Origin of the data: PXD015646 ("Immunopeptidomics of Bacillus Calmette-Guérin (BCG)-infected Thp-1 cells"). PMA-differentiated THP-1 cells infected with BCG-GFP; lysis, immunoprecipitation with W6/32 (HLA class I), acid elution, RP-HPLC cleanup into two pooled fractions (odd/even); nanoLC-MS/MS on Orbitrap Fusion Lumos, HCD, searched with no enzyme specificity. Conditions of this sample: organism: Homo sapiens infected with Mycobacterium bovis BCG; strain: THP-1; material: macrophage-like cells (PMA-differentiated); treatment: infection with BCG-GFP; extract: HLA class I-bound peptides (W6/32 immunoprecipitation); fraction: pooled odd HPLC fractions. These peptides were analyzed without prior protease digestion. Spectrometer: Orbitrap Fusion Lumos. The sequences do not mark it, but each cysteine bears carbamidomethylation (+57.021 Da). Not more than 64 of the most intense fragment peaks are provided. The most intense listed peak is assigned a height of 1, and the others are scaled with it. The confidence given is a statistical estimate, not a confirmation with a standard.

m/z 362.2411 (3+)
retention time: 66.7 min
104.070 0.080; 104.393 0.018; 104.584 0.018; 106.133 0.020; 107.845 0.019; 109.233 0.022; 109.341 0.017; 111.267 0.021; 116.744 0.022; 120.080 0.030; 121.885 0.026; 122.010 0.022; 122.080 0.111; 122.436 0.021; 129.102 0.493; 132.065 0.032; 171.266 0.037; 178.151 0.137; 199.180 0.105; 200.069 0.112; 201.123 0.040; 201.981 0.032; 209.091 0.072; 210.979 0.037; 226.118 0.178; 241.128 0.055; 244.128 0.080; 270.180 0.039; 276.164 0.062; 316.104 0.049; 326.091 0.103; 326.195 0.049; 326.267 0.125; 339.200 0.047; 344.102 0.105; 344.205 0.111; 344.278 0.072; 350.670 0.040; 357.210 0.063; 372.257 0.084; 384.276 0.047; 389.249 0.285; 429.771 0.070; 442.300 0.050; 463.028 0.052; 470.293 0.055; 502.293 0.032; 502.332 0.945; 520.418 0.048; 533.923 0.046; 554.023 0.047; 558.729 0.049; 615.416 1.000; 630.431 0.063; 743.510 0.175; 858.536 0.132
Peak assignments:
mz,ion
389.249,y3 +TRL
502.332,y4 +L
615.416,y5 +L
743.510,y6 +K
372.257,y6++
858.536,y7 +D
429.771,y7++
470.293,b4
199.180,a2
442.300,a4
244.128,internal DK
357.210,internal LDK
Best hit: LLDKLLTRL - 99%
Modifications: none
Calculated mass: 1083.7016 Da
Bonds covered: 5 of 8
Protein match: Chromodomain-helicase-DNA-binding protein 2 (CHD2, O14647)
Residues: 795-803
Residues the ladder does not order: T7-L9